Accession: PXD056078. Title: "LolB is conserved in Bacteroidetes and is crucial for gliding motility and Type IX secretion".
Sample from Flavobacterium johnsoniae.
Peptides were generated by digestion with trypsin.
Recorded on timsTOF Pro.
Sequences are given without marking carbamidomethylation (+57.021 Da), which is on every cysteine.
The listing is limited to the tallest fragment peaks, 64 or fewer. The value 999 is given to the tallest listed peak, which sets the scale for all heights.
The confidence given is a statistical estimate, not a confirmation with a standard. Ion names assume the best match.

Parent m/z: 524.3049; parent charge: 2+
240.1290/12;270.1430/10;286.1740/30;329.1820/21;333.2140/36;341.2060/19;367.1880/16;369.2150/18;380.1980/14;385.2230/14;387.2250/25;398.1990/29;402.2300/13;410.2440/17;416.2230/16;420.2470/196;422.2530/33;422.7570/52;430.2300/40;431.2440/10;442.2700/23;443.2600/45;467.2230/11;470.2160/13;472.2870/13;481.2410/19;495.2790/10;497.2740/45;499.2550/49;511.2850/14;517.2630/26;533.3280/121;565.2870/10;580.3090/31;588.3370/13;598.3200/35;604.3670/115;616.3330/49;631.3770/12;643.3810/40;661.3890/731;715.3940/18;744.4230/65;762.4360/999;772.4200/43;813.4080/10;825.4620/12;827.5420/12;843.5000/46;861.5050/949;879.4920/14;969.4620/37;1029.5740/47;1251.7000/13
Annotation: 333.2140 y3 +SVK | 420.2470 y4 +S | 533.3280 y5 +I | 604.3670 y6 +A | 661.3890 y7 +G | 762.4360 y8 +T | 861.5050 y9 +V | 286.1740 b3 +SVV | 387.2250 b4 +T | 715.3940 b8 | 402.2300 y4-H2O | 643.3810 y7-H2O | 744.4230 y8-H2O | 843.5000 y9-H2O | 422.2530 y9-H2O^2 | 369.2150 b4-H2O | 497.2740 b6-H2O | 329.1820 int VTGA
Possible peptides:
1) SVVTGAISSVK 99%
Elemental formula: C45H82N12O16; Precursor mass error: -1.8 ppm; Intensity explained: 81%; Bond coverage: 7 of 10; From protein: TonB-linked outer membrane protein, SusC/RagA family (SAMN05444388_101374, A0A1M5GE35); Protein positions: 116-126; Taxon: Flavobacterium johnsoniae